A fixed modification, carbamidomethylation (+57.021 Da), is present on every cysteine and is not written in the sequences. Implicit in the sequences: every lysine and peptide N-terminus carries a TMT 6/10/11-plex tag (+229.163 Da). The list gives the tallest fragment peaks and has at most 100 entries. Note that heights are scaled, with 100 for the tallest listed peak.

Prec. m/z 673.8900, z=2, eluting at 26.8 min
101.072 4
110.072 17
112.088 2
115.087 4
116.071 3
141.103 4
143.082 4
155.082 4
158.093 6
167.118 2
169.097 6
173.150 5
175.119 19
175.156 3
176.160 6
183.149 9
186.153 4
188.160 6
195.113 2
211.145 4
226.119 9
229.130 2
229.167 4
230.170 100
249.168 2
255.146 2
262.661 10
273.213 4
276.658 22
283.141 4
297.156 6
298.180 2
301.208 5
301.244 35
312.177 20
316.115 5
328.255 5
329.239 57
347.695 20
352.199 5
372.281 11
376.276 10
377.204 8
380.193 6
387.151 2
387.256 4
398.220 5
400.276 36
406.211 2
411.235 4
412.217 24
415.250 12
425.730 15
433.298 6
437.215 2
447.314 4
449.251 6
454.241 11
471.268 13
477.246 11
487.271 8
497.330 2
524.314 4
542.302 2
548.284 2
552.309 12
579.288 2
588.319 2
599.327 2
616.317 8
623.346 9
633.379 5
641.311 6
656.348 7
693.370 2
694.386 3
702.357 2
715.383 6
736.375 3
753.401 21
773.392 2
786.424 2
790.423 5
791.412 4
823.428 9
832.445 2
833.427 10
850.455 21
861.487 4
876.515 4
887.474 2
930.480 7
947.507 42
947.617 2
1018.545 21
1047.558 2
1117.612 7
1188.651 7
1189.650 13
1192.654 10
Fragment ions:
mz,ion
175.119,y1
471.268,y5
542.302,y6
599.327,y7
656.348,y8
753.401,y9
377.204,y9²⁺
850.455,y10
425.730,y10²⁺
947.507,y11
1018.545,y12
329.239,b1
400.276,b2
497.330,b3
876.515,b8
158.093,y1-NH3
229.130,y2-NH3
454.241,y5-NH3
736.375,y9-NH3
833.427,y10-NH3
930.480,y11-NH3
301.244,a1
372.281,a2
226.119,internal GAP
283.141,internal PGGA
297.156,internal APGA
380.193,internal PPGGA
406.211,internal PPPGG
437.215,internal PGGAPG
477.246,internal PPPGGA
112.088,immonium R-NH3
230.170,whole tag
First choice: VAPPPGGAPGAAR (very high, 99%)
PTMs: only the fixed ones
Mass error: -1.1 ppm
From protein: Egl nine homolog 1 (Egln1, Q91YE3)
Residues: 75-87
Neutral mass: 1345.765 Da
Probably co-isolated: AADEVAEGK [z=2] - y1 376.276, y2 433.298, b3 487.271, b4 616.317, y4 633.379, b5 715.383, b6 786.424, y6 861.487, y8 1047.558

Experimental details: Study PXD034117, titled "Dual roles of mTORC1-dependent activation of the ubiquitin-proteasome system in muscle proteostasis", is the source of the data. Material from Mus musculus was analysed. enzyme=trypsin. Mass spectrometer used: Q Exactive HF.